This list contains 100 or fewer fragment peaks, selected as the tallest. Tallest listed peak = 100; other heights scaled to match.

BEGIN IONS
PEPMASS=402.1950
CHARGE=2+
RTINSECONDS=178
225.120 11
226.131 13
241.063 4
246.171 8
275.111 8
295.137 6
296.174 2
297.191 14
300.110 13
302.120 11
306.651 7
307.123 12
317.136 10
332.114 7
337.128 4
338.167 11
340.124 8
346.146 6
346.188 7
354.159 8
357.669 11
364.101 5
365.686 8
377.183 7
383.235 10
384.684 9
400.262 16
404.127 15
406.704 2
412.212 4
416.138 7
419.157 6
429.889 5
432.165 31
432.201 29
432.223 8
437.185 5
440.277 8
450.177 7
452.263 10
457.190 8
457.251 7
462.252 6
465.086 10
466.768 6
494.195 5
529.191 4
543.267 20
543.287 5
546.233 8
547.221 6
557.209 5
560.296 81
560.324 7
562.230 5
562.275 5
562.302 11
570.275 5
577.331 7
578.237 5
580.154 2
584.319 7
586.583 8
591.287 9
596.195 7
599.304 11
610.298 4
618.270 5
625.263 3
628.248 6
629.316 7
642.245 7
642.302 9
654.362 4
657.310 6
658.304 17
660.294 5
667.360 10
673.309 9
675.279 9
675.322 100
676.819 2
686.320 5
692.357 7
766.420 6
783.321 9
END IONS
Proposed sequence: GADC[Carbamidomethyl]RPK [leaning, 75%]
Peak assignments:
mz,ion
675.322,y5
560.296,y4
432.165,int DC[Carbamidomethyl]R
543.267,y4-NH3
658.304,y5-NH3
400.262,y3
404.127,b4
338.167,y5^2+
383.235,y3-NH3
657.310,y5-H2O

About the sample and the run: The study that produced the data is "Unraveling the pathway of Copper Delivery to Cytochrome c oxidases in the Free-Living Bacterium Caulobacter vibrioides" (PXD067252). Species sampled: Caulobacter vibrioides NA1000. Conditions of this sample: strain: NA1000; material: whole cells. The digesting enzyme was trypsin. Acquired on timsTOF Pro.